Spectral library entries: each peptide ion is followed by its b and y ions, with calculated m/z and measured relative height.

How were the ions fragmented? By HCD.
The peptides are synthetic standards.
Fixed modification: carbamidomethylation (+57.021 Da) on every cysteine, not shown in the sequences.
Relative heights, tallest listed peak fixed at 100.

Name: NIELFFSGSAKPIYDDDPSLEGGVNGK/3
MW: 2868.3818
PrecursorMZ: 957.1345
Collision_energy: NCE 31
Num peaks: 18
147.113 3 y1+
228.134 19 b2+
318.177 3 y3+
357.177 14 b3+
470.261 1 b4+
531.289 11 y6+
617.329 1 b5+
660.331 5 y7+
764.398 3 b6+
838.394 7 y16++
851.430 2 b7+
902.442 4 y17++
957.500 100 y10+
1072.527 1 y11+
1127.037 5 y22++
1257.113 1 y24++
1465.644 1 y14+
1675.781 4 y16+

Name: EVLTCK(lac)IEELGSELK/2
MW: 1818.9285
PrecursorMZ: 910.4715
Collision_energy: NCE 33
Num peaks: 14
147.113 23 y1+
229.118 79 b2+
260.197 23 y2+
342.202 16 b3+
389.239 11 y3+
443.250 13 b4+
476.271 13 y4+
533.293 62 y5+
646.377 44 y6+
775.420 39 y7+
904.462 100 y8+
1017.546 93 y9+
1217.662 52 y10+
1377.693 15 y11+

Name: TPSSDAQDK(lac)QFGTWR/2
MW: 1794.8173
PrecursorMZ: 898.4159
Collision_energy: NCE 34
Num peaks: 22
175.119 74 y1+
199.108 61 b2+
286.140 17 b3+
361.198 26 y2+
373.172 8 b4+
462.246 16 y3+
488.199 24 b5+
519.267 63 y4+
559.236 11 b6+
666.336 67 y5+
687.294 7 b7+
794.394 52 y6+
802.321 10 b8+
847.892 19 y14++
994.510 100 y7+
1109.537 95 y8+
1130.496 4 b10+
1237.596 60 y9+
1308.633 77 y10+
1423.660 40 y11+
1510.692 43 y12+
1597.724 53 y13+

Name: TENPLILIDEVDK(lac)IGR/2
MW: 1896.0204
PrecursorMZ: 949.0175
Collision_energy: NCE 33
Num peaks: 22
175.119 7 y1+
231.098 17 b2+
232.140 11 y2+
345.140 16 b3+
345.224 5 y3+
442.193 11 b4+
545.341 21 y4+
555.277 12 b5+
660.367 9 y5+
668.361 9 b6+
759.436 9 y6+
776.951 1 y13++
781.445 5 b7+
888.479 22 y7+
894.529 1 b8+
1003.505 50 y8+
1116.589 56 y9+
1229.674 100 y10+
1342.758 36 y11+
1455.842 6 y12+
1552.895 18 y13+
1666.937 2 y14+

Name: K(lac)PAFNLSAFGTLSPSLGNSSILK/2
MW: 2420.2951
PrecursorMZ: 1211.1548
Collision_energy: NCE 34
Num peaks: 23
147.113 15 y1+
260.197 17 y2+
298.176 41 b2+
369.213 100 b3+
460.313 9 y4+
516.282 16 b4+
547.345 16 y5+
630.325 36 b5+
661.388 11 y6+
718.409 36 y7+
743.409 12 b6+
830.441 7 b7+
831.493 9 y8+
901.478 7 b8+
1015.578 67 y10+
1048.546 8 b9+
1102.610 43 y11+
1215.694 14 y12+
1316.742 17 y13+
1373.763 39 y14+
1520.832 24 y15+
1591.869 10 y16+
1678.901 21 y17+

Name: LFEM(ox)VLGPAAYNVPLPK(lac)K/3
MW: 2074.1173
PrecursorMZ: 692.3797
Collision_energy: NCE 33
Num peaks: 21
147.113 5 y1+
261.160 4 b2+
327.713 6 y5++
347.229 7 y2+
390.202 2 b3+
444.282 100 y3+
537.238 5 b4+
557.366 6 y4+
636.306 8 b5+
654.419 58 y5+
749.390 7 b6+
753.487 5 y6+
806.412 14 b7+
867.530 6 y7+
974.502 8 b9+
981.524 3 y17++
1030.593 3 y8+
1045.539 12 b10+
1101.630 2 y9+
1208.602 2 b11+
1322.645 1 b12+

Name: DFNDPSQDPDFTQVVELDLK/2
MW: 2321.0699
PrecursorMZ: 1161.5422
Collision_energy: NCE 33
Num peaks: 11
147.113 17 y1+
260.197 32 y2+
263.103 29 b2+
375.224 28 y3+
488.308 20 y4+
617.350 39 y5+
716.419 36 y6+
943.546 21 y8+
1191.662 14 y10+
1403.742 100 y12+
1518.769 23 y13+

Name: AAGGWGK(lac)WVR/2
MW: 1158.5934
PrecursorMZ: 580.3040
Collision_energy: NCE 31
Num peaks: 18
143.081 38 b2+
175.119 98 y1+
200.103 13 b3+
257.124 9 b4+
274.187 17 y2+
443.204 3 b5+
452.245 19 y6++
460.267 29 y3+
480.756 1 y7++
500.225 1 b6+
544.785 2 y9++
660.383 12 y4+
700.341 1 b7+
717.404 100 y5+
903.484 23 y6+
960.505 16 y7+
1017.526 63 y8+
1088.564 4 y9+

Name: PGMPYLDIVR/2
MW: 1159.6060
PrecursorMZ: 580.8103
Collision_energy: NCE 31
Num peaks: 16
155.081 100 b2+
175.119 17 y1+
274.187 2 y2+
286.122 22 b3+
387.271 10 y3+
438.253 19 y7++
502.298 7 y4+
503.773 2 y8++
546.238 2 b5+
615.382 12 y5+
774.349 3 b7+
778.446 18 y6+
875.499 98 y7+
887.433 1 b8+
1006.539 9 y8+
1063.560 24 y9+

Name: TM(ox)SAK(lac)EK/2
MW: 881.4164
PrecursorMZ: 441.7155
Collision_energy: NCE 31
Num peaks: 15
147.113 10 y1+
249.090 16 b2+
274.158 1 y4++
276.155 9 y2+
304.141 1 b5++
317.674 1 y5++
336.122 3 b3+
391.192 6 y6++
407.159 1 b4+
476.271 13 y3+
547.309 17 y4+
607.276 1 b5+
634.341 100 y5+
736.318 1 b6+
781.376 11 y6+

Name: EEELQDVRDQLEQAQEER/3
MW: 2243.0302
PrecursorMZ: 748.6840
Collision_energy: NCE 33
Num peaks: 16
175.119 53 y1+
259.092 36 b2+
304.162 21 y2+
388.135 11 b3+
561.263 14 y4+
632.300 25 y5+
701.339 30 y11++
750.874 100 y12++
760.358 28 y6+
808.387 42 y13++
872.416 70 y14++
889.401 39 y7+
928.958 55 y15++
993.480 50 y16++
1002.485 18 y8+
1130.544 10 y9+